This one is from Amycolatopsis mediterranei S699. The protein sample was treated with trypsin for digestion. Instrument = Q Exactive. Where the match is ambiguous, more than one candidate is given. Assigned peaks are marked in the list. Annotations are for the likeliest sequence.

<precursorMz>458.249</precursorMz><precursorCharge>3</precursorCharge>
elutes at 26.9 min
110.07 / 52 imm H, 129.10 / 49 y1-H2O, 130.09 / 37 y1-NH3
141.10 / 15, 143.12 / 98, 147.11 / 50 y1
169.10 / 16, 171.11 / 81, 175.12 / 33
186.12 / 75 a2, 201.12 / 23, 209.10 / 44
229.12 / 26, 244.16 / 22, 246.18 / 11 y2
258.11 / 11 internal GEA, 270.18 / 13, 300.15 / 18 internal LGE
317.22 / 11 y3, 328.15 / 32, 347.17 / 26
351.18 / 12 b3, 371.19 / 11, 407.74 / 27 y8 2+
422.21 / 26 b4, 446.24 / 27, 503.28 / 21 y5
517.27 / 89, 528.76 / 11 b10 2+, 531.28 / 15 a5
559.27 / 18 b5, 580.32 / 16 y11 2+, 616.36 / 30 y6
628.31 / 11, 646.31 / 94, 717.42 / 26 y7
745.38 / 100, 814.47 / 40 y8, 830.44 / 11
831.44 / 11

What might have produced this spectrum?
#1 NVHAHPTLGEAVK: high

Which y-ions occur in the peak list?
y1, y2, y3, y5, y6, y7, y8 and y11.

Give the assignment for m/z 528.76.
m/z 528.76 is assigned as b10 2+, that is, the first 10 residues (NVHAHPTLGE), charge 2+.

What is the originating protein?
Dihydrolipoyl dehydrogenase (RAM_35575, A0A9R0P3G0), residues 424 to 436.